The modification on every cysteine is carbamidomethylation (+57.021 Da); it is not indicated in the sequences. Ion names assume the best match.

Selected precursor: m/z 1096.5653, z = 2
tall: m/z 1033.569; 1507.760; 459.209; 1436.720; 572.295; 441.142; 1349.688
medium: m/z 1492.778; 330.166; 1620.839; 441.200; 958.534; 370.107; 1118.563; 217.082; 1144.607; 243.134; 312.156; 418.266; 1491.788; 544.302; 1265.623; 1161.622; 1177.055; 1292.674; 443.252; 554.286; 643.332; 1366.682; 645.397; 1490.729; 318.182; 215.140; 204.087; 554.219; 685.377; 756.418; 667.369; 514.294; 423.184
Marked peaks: y4 at 418.266 | y6 at 645.397 | y9 at 1033.569 | y10 at 1161.622 | y11 at 1292.674 | y12 at 1349.688 | y13 at 1436.720 | y14 at 1507.760 | y15 at 1620.839 | b2 at 243.134 | b3 at 330.166 | b4 at 459.209 | b5 at 572.295 | b6 at 685.377 | b7 at 756.418 | y10-NH3 at 1144.607 | y14-NH3 at 1490.729 | b3-H2O at 312.156 | b4-H2O at 441.200 | b5-H2O at 554.286 | b6-H2O at 667.369 | a2 at 215.140 | a5 at 544.302 | internal SE at 217.082 | internal ISEI at 443.252
Candidate: EISEIIASGMQPYQNLSALK
Estimated confidence: near certain
Modifications: none | Elemental formula: C96H158N24O32S | Matched intensity: 70% | Species: Psylliodes chrysocephalus | Neutral mass: 2191.116 Da | Residues the ladder does not order: E1-I2, P12-Q14, N15-L16, S17-K20

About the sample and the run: This sample is of Psylliodes chrysocephalus origin. Digestion: trypsin. Run on Q Exactive, fragmented with HCD.